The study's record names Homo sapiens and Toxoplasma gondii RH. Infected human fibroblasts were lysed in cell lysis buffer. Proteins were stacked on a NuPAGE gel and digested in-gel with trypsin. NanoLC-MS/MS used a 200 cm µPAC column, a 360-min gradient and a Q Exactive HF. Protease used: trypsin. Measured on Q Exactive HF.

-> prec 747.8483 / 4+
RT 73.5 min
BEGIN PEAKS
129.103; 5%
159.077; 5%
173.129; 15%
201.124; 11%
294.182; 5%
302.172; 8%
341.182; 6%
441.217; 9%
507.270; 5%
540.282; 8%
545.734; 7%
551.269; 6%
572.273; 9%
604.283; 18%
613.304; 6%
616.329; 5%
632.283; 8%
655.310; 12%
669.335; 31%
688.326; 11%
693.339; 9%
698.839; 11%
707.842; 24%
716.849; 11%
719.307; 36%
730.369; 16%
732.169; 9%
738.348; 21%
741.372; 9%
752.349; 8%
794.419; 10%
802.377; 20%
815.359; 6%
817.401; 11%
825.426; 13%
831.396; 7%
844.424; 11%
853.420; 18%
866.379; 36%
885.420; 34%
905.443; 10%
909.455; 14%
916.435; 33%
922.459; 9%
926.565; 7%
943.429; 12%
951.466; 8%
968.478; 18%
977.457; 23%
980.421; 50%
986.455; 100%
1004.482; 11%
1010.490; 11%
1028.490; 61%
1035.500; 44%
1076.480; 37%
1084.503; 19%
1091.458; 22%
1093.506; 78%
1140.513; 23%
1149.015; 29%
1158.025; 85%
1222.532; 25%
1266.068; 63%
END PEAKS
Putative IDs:
* TVASVSEEDVSDNLRNDEPSVGHTDSTK	0.90
PTMs: none
Monoisotopic mass: 2987.3592 Da
Precursor error: +1.6 ppm
Intensity explained: 51%
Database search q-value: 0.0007
Protein match: Serine/threonine specific protein phosphatase (BN1205_106270, A0A0F7V5Y9)
Position in protein: 30-57
Precursor neutral mass: 2987.364 Da
Cleavage: one end was not made by the enzyme
Order taken from the database: T1-V2, A3-V5, D9-V10, S11-D12, N13-D17, P19-S20, V21-G22, T24-K28
Assigned peaks:
BEGIN PEAKS
129.103; 5% = y1-H2O
159.077; 5% = int. AS
173.129; 15% = a2
201.124; 11% = b2
294.182; 5% = none
302.172; 8% = none
341.182; 6% = b4-H2O
441.217; 9% = none
507.270; 5% = none
540.282; 8% = none
545.734; 7% = none
551.269; 6% = y5
572.273; 9% = none
604.283; 18% = none
613.304; 6% = none
616.329; 5% = none
632.283; 8% = none
655.310; 12% = none
669.335; 31% = none
688.326; 11% = y6
693.339; 9% = none
698.839; 11% = none
707.842; 24% = none
716.849; 11% = none
719.307; 36% = none
730.369; 16% = none
732.169; 9% = none
738.348; 21% = none
741.372; 9% = none
752.349; 8% = none
794.419; 10% = none
802.377; 20% = none
815.359; 6% = y22(3+)
817.401; 11% = none
825.426; 13% = none
831.396; 7% = none
844.424; 11% = y8
853.420; 18% = none
866.379; 36% = none
885.420; 34% = y16(2+)
905.443; 10% = none
909.455; 14% = none
916.435; 33% = b17(2+)
922.459; 9% = none
926.565; 7% = none
943.429; 12% = none
951.466; 8% = none
968.478; 18% = none
977.457; 23% = y18-H2O(2+)
980.421; 50% = none
986.455; 100% = y18(2+)
1004.482; 11% = none
1010.490; 11% = y10-H2O
1028.490; 61% = y10
1035.500; 44% = none
1076.480; 37% = none
1084.503; 19% = y20-H2O(2+)
1091.458; 22% = none
1093.506; 78% = y20(2+)
1140.513; 23% = y11-NH3
1149.015; 29% = y21-H2O(2+)
1158.025; 85% = y21(2+)
1222.532; 25% = y22(2+)
1266.068; 63% = y23(2+)
END PEAKS